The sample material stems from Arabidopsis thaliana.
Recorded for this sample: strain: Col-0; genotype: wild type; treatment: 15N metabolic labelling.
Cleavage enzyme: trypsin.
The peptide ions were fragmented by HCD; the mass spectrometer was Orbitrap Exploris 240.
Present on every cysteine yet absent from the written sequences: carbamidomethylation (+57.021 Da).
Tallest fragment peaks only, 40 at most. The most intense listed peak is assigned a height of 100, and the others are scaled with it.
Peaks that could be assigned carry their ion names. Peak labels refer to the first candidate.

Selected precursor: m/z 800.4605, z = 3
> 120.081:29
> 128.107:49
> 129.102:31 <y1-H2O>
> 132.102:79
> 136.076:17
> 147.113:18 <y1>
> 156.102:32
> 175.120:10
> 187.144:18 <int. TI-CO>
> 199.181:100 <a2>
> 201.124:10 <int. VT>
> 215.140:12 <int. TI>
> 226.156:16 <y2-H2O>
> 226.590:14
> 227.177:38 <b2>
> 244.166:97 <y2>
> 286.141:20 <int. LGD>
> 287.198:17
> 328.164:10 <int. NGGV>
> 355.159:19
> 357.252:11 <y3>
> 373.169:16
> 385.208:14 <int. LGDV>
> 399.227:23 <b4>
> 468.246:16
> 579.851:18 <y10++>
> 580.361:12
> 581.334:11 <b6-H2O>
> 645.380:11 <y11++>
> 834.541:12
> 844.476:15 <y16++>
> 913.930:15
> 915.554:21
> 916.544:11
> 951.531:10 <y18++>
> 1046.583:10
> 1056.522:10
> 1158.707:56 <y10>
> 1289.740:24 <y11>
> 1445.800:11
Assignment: LLGDVTIANGGVMPNIHNLLLPK
Posterior probability: 90%
PTMs: none
Calculated monoisotopic mass: 2398.3406 Da
Matched intensity: 58%
Backbone bonds with an ion: 9 of 22
Residues whose order the peaks leave open: G3-D4, T6-I7, A8-V12, P14-L20